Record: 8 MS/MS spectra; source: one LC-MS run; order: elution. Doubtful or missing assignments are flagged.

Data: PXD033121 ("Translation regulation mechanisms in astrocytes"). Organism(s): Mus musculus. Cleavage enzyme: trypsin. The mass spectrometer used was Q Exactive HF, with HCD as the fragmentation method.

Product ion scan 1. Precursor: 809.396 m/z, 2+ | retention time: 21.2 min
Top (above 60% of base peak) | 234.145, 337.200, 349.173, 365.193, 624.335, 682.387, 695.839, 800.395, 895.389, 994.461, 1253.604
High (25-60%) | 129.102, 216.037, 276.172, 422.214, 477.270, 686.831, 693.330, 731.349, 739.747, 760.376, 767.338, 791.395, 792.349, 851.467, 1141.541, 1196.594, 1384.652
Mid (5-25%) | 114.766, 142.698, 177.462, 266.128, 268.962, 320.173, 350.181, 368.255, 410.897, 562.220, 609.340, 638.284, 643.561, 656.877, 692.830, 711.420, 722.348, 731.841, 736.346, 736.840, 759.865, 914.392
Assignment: VGAHGSEEGAVFKDSK, probability 0.99
Observed mass: 1616.777 Da
Peak labels:
ion	m/z
y2	234.145
y3	349.173
y4	477.270
y5	624.335
y8	851.467
y11	1196.594
y12	1253.604
y13++	695.839
y14++	731.349
y15++	759.865
b4	365.193
b5	422.214
b7	638.284
b8	767.338
b10	895.389
b11	994.461
b12	1141.541
b14	1384.652
b14++	692.830
b15++	736.346
y13-H2O++	686.831
y14-H2O++	722.348
a2	129.102
a4	337.200
precursor-H2O++	800.395
int. GAH	266.128
int. FK	276.172

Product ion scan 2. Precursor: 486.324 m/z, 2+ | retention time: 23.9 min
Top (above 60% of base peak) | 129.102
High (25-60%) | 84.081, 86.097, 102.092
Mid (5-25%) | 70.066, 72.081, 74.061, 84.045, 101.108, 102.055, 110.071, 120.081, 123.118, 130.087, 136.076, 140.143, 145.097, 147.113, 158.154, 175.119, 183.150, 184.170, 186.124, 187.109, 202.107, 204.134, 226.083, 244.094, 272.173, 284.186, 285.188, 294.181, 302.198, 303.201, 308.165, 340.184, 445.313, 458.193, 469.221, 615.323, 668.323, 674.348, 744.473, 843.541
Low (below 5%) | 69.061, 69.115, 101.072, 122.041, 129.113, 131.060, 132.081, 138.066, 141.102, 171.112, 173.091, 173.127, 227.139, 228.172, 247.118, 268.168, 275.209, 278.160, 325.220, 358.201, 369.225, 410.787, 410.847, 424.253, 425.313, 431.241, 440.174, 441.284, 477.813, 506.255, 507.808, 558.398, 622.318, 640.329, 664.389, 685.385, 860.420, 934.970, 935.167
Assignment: KVWIGIKK, probability 0.99
Observed mass: 970.633 Da
Peak labels:
ion	m/z
y1	147.113
y2	275.209
y4	445.313
y5	558.398
y6	744.473
y7	843.541
b2	228.172
y1-H2O	129.102
y1-NH3	130.087
a1	101.108
precursor-NH3++	477.813
Imm-V	72.081
Imm-K-NH3	84.081
Imm-L/I	86.097

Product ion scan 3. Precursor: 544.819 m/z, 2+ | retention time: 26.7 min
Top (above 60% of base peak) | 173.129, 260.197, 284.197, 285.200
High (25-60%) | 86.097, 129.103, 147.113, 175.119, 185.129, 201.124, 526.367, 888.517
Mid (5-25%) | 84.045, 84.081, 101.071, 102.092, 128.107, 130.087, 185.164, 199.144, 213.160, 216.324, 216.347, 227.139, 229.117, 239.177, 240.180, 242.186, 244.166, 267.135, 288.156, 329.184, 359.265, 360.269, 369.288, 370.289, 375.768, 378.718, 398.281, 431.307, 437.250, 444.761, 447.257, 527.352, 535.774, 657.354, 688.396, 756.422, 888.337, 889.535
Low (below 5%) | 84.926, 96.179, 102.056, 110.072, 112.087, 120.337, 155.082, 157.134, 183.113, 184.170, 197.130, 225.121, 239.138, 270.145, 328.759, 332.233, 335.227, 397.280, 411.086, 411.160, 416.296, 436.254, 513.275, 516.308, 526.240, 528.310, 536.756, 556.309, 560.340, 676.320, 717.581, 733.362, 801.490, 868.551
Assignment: TVSLQIDGKK, probability 0.99
Observed mass: 1087.623 Da
Peak labels:
ion	m/z
y1	147.113
y3	332.233
y4	447.257
y5	560.340
y6	688.396
y7	801.490
y8	888.517
y8++	444.761
b2	201.124
b3	288.156
y1-H2O	129.103
y1-NH3	130.087
b2-H2O	183.113
b3-H2O	270.145
a2	173.129
int. SLQ	329.184
Imm-Q-NH3	84.045
Imm-K-NH3	84.081
Imm-L/I	86.097
Imm-Q	101.071

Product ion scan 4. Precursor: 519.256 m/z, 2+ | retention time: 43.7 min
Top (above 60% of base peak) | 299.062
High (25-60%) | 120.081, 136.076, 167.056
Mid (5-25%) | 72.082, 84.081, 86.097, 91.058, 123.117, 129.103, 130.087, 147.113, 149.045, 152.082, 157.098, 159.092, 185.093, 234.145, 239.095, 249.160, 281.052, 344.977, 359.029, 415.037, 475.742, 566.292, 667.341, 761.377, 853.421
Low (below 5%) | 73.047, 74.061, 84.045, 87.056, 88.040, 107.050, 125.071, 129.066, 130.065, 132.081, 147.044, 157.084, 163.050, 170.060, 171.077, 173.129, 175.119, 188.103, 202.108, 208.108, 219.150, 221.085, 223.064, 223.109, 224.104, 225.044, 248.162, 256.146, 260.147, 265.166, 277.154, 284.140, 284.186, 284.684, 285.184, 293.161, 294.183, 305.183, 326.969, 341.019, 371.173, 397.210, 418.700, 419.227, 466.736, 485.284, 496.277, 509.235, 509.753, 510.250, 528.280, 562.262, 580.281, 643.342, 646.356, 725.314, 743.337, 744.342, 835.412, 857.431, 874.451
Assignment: SPWTFGGGTK, probability 0.99
Observed mass: 1036.497 Da
Peak labels:
ion	m/z
y1	147.113
y2	248.162
y3	305.183
y5	419.227
y6	566.292
y7	667.341
y8	853.421
y9++	475.742
b2	185.093
b3	371.173
y1-H2O	129.103
y1-NH3	130.087
y8-H2O	835.412
y8-NH3++	418.700
y9-H2O++	466.736
a2	157.098
precursor-H2O++	510.250
Imm-T	74.061
Imm-K-NH3	84.081
Imm-F	120.081
Imm-W	159.092

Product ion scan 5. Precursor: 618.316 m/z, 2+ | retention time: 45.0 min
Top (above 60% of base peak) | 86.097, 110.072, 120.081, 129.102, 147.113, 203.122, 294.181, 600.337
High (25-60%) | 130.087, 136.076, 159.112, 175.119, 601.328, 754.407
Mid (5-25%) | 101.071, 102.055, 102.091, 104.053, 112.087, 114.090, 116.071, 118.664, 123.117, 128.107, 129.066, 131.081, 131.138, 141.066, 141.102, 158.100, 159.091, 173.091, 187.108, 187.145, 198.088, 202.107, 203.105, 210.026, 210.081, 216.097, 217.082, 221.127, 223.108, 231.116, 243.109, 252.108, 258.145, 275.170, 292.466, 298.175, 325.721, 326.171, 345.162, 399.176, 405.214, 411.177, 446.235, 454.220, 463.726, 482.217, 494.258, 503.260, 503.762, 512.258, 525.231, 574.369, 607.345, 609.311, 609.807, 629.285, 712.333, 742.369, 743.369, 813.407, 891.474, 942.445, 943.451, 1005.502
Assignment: MVNHFIAEFK, probability 0.99
Observed mass: 1234.617 Da
Peak labels:
ion	m/z
y1	147.113
y2	294.181
y4	494.258
y5	607.345
y6	754.407
y7	891.474
y7++	446.235
y8++	503.260
b2	231.116
b3	345.162
b4	482.217
b5	629.285
b6	742.369
b7	813.407
b8	942.445
y1-H2O	129.102
y1-NH3	130.087
y3-H2O	405.214
a2	203.122
a4	454.220
precursor-H2O++	609.311
precursor-NH3++	609.807
int. NH	252.108
int. NHF	399.176
int. NHFI	512.258
Imm-L/I	86.097
Imm-E	102.055
Imm-M	104.053
Imm-H	110.072
Imm-F	120.081
y8++ iso1	503.762

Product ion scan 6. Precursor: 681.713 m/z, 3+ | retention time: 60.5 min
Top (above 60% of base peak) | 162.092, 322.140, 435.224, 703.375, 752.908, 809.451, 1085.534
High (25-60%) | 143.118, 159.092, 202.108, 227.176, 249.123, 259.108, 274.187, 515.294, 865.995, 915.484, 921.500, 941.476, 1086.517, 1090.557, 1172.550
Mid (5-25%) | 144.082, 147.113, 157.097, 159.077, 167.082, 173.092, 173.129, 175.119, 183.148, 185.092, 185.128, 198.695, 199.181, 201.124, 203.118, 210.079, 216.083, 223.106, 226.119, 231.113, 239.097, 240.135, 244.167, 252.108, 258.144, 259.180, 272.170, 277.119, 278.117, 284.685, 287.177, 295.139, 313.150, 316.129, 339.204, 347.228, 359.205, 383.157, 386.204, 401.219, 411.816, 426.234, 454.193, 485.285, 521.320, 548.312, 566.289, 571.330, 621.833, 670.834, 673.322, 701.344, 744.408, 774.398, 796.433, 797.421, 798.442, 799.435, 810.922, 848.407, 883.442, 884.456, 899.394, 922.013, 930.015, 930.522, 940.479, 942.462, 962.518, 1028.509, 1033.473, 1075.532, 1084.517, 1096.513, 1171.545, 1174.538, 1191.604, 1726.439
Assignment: SPQLLVYNAKTLAEGVPSR, probability 0.99
Observed mass: 2042.117 Da
Peak labels:
ion	m/z
y1	175.119
y3	359.205
y5	515.294
y13++	703.375
y14++	752.908
y15++	809.451
y16++	865.995
y17++	930.015
b2	185.092
b3	313.150
b4	426.234
b8	915.484
y17-NH3++	921.500
b2-H2O	167.082
b3-H2O	295.139
a2	157.097
int. PQL	339.204
y17++ iso1	930.522

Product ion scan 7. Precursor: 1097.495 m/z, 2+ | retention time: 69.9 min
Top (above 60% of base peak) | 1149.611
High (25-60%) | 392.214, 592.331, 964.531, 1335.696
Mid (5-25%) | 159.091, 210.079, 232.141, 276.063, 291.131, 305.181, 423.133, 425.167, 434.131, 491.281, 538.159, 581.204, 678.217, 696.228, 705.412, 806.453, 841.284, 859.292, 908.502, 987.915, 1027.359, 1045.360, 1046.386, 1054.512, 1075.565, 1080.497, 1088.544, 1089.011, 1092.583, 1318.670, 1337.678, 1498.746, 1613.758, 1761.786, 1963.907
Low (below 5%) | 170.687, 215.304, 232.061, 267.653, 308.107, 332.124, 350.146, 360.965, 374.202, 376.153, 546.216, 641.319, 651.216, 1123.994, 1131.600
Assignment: unassigned
Observed mass: 2192.975 Da

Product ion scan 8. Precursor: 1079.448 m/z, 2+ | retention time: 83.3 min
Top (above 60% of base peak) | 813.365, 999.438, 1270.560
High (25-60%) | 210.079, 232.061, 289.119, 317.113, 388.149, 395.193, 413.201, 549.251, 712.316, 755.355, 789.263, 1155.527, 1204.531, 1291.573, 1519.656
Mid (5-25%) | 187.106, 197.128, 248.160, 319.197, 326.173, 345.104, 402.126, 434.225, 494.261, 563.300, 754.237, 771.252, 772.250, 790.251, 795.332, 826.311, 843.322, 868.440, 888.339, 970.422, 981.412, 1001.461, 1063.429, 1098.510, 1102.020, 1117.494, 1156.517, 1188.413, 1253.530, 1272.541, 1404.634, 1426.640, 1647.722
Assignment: unidentified
Observed mass: 2156.881 Da